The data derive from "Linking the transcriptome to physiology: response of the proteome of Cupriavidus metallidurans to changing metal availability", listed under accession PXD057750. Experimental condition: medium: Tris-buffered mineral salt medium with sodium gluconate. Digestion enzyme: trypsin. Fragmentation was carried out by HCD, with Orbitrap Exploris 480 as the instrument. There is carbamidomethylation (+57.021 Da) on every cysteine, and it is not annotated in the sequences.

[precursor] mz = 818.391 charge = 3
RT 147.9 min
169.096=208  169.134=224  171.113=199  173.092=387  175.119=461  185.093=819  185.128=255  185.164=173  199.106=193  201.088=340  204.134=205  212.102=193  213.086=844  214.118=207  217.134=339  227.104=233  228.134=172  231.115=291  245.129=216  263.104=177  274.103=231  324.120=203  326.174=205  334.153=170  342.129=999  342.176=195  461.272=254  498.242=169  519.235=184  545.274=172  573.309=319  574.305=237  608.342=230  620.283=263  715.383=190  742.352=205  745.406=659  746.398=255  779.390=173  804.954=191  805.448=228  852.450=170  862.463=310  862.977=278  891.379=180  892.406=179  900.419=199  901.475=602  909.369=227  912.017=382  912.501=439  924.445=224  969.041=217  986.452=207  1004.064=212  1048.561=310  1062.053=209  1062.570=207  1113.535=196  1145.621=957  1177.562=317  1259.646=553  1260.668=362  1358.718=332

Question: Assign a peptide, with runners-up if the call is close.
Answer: DPEFGDTFWVNPFGVHFSQVK - firm, 99%

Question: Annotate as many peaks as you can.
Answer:
a2+ 185.093
b2+ 213.086
internal GDT 274.103
b3-H2O+ 324.120
b3+ 342.129
y4+ 461.272
y10++ 573.309
y5+ 608.342
y6+ 745.406
y8+ 901.475
b8+ 909.369
y9+ 1048.561
y10+ 1145.621
y11+ 1259.646
y12+ 1358.718